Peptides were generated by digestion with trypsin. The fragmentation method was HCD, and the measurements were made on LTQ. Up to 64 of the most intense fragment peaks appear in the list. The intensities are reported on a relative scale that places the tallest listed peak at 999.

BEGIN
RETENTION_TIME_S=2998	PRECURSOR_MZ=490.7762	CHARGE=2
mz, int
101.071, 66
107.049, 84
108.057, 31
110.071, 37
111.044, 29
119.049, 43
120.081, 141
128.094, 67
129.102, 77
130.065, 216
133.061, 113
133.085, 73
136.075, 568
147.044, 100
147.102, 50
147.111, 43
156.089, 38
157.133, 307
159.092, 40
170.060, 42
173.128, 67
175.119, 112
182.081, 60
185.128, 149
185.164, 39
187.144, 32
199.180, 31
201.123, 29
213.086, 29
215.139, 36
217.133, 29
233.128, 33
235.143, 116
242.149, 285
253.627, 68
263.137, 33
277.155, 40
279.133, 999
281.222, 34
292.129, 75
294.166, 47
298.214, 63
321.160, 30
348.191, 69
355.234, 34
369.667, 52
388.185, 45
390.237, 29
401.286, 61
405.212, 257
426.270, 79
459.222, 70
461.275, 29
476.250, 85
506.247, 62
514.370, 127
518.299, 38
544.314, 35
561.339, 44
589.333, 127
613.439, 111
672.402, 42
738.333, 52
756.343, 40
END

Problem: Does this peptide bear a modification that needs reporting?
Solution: No, there is none to report.

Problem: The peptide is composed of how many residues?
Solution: 8 residues long.

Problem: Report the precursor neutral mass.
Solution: Subtract 1.00728 from the m/z and multiply the result by 2: 979.538 Da.

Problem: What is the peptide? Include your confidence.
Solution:
1. AIIQYLPY, 98%

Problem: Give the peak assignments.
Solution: y1 (182.081) | y2 (279.133) | b2 (185.128) | b3 (298.214) | b4 (426.270) | b5 (589.333) | a2 (157.133) | a5 (561.339) | IIQ internal (355.234) | IQY internal (405.212) | IIQY internal (518.299) | imm(Q) (101.071) | imm(Y) (136.075)

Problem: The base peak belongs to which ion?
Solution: The identity of the m/z 279.133 peak is y2: the last 2 residues (PY), charge 1+.